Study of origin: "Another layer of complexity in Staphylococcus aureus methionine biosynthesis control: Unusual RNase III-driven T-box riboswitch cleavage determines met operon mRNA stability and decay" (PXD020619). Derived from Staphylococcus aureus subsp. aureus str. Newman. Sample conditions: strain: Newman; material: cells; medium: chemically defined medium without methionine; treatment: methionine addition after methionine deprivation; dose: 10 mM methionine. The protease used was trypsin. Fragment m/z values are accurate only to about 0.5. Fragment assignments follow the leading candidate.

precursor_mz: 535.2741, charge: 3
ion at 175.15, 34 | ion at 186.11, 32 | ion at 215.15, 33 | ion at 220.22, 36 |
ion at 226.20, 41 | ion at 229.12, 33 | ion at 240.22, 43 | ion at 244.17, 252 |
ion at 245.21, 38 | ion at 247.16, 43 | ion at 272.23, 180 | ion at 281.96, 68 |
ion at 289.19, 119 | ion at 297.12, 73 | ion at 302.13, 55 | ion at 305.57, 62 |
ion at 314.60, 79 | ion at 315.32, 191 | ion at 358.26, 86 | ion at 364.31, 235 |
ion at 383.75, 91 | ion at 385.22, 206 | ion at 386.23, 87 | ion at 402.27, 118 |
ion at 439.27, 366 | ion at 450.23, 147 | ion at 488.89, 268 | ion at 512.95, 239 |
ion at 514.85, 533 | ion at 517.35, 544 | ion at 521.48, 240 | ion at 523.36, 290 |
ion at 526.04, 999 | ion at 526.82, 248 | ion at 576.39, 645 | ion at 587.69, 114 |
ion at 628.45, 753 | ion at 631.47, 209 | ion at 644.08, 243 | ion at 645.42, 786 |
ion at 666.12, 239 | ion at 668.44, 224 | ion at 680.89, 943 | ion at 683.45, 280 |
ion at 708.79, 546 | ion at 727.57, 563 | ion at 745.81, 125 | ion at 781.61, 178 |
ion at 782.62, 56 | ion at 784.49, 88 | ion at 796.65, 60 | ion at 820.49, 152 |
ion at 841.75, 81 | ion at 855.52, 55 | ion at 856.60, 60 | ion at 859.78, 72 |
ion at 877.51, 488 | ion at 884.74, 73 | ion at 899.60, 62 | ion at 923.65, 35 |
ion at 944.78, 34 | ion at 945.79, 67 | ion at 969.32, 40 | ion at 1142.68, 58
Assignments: 244.17: y2 +PK | 315.32: y3 +A | 576.39: y6 +GGF | 820.49: y8 +DE | 877.51: y9 +G | 439.27: y9²⁺ | 488.89: y10²⁺ +V | 628.45: b6 | 727.57: b7 +V | 364.31: b7²⁺ | 784.49: b8 +G | 899.60: b9 +D | 450.23: b9²⁺ | 514.85: b10²⁺ +E | 1142.68: b12 +GG | 645.42: b13²⁺ +F | 680.89: b14²⁺ +A | 226.20: y2-H2O
Putative peptide: RGLETAVGDEGGFAPK
Match confidence: almost certain
Mods: none
Monoisotopic mass: 1602.8002 Da
Precursor mass error: +0.2 ppm
Explained intensity: 49%
Bond coverage: 8 of 15
Taxon: Staphylococcus aureus
Order taken from the database: R1-A6, P15-K16